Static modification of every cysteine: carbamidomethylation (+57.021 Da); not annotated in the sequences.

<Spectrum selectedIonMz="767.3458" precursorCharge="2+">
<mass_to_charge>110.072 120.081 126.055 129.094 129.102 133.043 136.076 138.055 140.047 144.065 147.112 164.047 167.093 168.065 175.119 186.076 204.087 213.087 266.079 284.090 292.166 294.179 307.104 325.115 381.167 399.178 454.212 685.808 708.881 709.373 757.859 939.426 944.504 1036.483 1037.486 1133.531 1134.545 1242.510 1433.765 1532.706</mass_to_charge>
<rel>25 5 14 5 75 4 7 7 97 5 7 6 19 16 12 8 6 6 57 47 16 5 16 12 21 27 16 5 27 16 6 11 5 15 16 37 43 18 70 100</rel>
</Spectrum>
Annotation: 129.10 -> y1-18, 1242.51 -> y10, 454.21 -> y3, 292.17 -> b2, 147.11 -> y1, 136.08 -> Imm-Y, 120.08 -> Imm-F, 294.18 -> y2, 685.81 -> y11(2+), 133.04 -> Imm-C(cam)
Putative IDs:
1. YKCNANETVCFK | fairly confident, 90%
PTMs: only the fixed ones
Elemental formula: C65H100N18O21S2
Error: +1.2 ppm
Share of listed intensity explained: 17%
Bonds covered: 5 of 11
From protein: histone acetyltransferase (NEMVEDRAFT_v1g120818, A7SJR8)
Location: 9-20
Organism: Nematostella vectensis
Observed mass: 1532.677 Da

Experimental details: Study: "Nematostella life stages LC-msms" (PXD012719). Source organism: Nematostella vectensis. Eggs dejellied with cysteine; lysis in 8 M urea/ammonium bicarbonate, DTT/iodoacetamide, trypsin digestion, C18 StageTip desalting; nanoUHPLC 180-min gradient on 50 cm PepMap C18, Q Exactive Plus, data-dependent top-15 HCD. Digestion: trypsin. The peak lists were processed by MaxQuant, which moves fragments of known charge to their 1+ m/z.